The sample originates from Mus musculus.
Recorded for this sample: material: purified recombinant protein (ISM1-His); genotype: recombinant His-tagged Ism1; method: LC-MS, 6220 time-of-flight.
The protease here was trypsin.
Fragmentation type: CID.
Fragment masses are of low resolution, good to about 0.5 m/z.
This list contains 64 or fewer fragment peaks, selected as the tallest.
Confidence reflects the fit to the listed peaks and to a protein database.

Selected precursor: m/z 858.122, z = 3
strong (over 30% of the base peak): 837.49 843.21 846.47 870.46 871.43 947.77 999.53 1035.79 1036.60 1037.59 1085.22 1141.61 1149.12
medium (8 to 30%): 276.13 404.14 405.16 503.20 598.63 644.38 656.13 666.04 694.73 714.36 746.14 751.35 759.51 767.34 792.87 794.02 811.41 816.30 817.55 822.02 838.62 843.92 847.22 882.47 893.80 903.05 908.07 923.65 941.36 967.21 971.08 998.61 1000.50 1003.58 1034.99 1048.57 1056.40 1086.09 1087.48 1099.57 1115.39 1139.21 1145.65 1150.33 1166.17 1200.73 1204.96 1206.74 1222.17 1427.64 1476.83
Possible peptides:
1. FQQVPTDALAN[+0.9840]KLFGAPEPSTIAR 0.85
2. anything else 0.15
Calculated mass: 2571.3333 Da
Explained intensity: 35%
Cleavages seen: 9 of 23
Source protein: La-related protein 1 (Larp1, Q6ZQ58)
Residues: 719-742
Neutral mass: 2571.344 Da
Residues whose order the peaks leave open: F1-Q2, P5-A10, N11-L13, P17-E18, P19-R24
Identified fragments:
m/z 1035.79: y20++
m/z 1149.12: y22++
m/z 870.46: y8
m/z 843.21: y16++ or b16-H2O++
m/z 1085.22: y21++
m/z 644.38: y6
m/z 816.30: b7 or b15++
m/z 1145.65: y11
m/z 404.14: b3
m/z 941.36: y9
m/z 503.20: b4
m/z 998.61: y10
m/z 276.13: b2
m/z 714.36: b13++
m/z 1427.64: b13
m/z 751.35: y14++